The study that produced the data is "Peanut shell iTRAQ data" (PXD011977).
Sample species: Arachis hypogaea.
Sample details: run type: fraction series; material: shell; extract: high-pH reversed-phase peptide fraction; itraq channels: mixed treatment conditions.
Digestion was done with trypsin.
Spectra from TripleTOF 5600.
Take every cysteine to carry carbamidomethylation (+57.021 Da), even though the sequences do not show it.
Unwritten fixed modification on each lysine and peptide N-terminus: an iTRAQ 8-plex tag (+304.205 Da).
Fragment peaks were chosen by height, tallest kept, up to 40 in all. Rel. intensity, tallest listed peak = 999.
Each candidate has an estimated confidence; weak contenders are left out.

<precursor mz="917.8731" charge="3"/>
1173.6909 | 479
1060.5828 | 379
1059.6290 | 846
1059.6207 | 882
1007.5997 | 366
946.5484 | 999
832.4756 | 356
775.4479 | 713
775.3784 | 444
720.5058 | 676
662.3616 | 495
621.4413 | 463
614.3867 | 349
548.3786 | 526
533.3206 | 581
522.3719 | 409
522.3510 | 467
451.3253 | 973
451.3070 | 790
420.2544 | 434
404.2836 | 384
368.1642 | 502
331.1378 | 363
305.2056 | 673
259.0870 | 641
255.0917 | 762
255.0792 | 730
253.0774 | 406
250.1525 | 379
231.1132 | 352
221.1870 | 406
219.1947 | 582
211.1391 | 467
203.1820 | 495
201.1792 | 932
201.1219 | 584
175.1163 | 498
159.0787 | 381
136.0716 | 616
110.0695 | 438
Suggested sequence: LDELGNLITSLDAGDSIVVAK
How sure: 0.90
Share of listed intensity explained: 19% | Residues whose order the peaks leave open: L1-D2, N6-I17
Assignments:
1173.6909 | 479 (unknown)
1060.5828 | 379 (unknown)
1059.6290 | 846 (unknown)
1059.6207 | 882 (unknown)
1007.5997 | 366 (unknown)
946.5484 | 999 (unknown)
832.4756 | 356 (b5)
775.4479 | 713 (b4)
775.3784 | 444 (unknown)
720.5058 | 676 (y4)
662.3616 | 495 (b3)
621.4413 | 463 (unknown)
614.3867 | 349 (unknown)
548.3786 | 526 (unknown)
533.3206 | 581 (b2)
522.3719 | 409 (unknown)
522.3510 | 467 (y2)
451.3253 | 973 (y1)
451.3070 | 790 (unknown)
420.2544 | 434 (unknown)
404.2836 | 384 (unknown)
368.1642 | 502 (unknown)
331.1378 | 363 (unknown)
305.2056 | 673 (unknown)
259.0870 | 641 (unknown)
255.0917 | 762 (unknown)
255.0792 | 730 (unknown)
253.0774 | 406 (unknown)
250.1525 | 379 (unknown)
231.1132 | 352 (unknown)
221.1870 | 406 (unknown)
219.1947 | 582 (unknown)
211.1391 | 467 (unknown)
203.1820 | 495 (unknown)
201.1792 | 932 (unknown)
201.1219 | 584 (unknown)
175.1163 | 498 (unknown)
159.0787 | 381 (unknown)
136.0716 | 616 (unknown)
110.0695 | 438 (unknown)